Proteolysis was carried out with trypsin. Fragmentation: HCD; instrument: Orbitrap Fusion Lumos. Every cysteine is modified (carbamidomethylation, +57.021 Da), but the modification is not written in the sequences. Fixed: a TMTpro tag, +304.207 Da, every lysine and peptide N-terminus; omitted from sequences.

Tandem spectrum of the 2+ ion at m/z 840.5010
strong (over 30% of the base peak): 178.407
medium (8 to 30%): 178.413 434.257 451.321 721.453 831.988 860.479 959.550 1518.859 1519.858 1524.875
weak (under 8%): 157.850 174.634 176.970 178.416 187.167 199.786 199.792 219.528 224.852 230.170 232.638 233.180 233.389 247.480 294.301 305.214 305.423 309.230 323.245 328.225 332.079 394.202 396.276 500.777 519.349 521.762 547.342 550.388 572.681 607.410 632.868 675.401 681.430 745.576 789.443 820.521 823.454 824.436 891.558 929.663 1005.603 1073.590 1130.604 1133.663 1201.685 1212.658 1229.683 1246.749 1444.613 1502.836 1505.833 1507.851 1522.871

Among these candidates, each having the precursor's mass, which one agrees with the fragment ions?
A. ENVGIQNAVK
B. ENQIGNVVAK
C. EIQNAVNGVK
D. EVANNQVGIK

(C)
How many b and y ions does each candidate match? 6 for A, 6 for B, 18 for C and 4 for D.

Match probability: 99%
Fragment matches: y4 (721.453) | b5 (860.479) | y1 (451.321) | b6 (959.550) | parent-NH3(2+) (831.988) | b1 (434.257) | b4 (789.443) | y3 (607.410) | b9 (1229.683) | b2 (547.342) | b3 (675.401) | b7 (1073.590) | y7 (1005.603) | y5 (820.521) | y9 (1246.749) | b8 (1130.604) | y8 (1133.663) | intact tag (305.214) | a9 (1201.685) | y6 (891.558) | a2 (519.349) | y2 (550.388) | b9-NH3 (1212.658)